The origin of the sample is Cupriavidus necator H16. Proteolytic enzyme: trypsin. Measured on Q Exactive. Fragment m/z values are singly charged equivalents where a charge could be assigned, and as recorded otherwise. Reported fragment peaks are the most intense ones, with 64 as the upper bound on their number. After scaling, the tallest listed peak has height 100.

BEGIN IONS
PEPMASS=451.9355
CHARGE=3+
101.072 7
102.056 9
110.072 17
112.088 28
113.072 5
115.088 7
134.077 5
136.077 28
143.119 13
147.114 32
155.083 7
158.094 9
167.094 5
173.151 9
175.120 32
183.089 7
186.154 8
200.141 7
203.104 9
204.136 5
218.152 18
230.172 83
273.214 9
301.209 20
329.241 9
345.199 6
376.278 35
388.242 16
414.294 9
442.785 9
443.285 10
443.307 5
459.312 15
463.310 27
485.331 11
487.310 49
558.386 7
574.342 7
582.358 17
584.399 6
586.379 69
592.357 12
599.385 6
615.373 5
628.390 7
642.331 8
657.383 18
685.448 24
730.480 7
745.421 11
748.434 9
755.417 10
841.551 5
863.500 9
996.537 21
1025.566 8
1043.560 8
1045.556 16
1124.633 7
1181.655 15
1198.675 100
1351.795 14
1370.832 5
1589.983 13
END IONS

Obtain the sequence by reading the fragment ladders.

The neutral mass is 1352.785 Da for the 3+ precursor at m/z 451.9355.

y ions: C-terminus first, starting mass water plus a proton (19.018):
y1 376.278: +357.260 = K(+229.16)
y2 463.310: +87.032 = S
y3 592.357: +129.047 = E
y4 755.417: +163.060 = Y
y6 1025.566: +270.149 = tentatively N + R, order unknown
What is left from the last y ion to MH+: 328.23 = V with the terminal +229.16

From a start of one proton (1.007), the b ions read from the N-terminal end:
b1 329.241: +328.234 = V with the terminal +229.16
b2 443.285: +114.044 = N
b3 599.385: +156.100 = R

Result: (+229.16)-VNRYESK(+229.16), 1352.782 Da (calculated).

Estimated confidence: near certain
Ions assigned:
E immonium 102.056
R-NH3 immonium 112.088
Y immonium 136.077
tag ion 230.172
b1 329.241
y1 376.278
b2 443.285
y2 463.310
y3-H2O 574.342
b3-NH3 582.358
y3 592.357
b3 599.385
b4-NH3 745.421
y4 755.417
y6 1025.566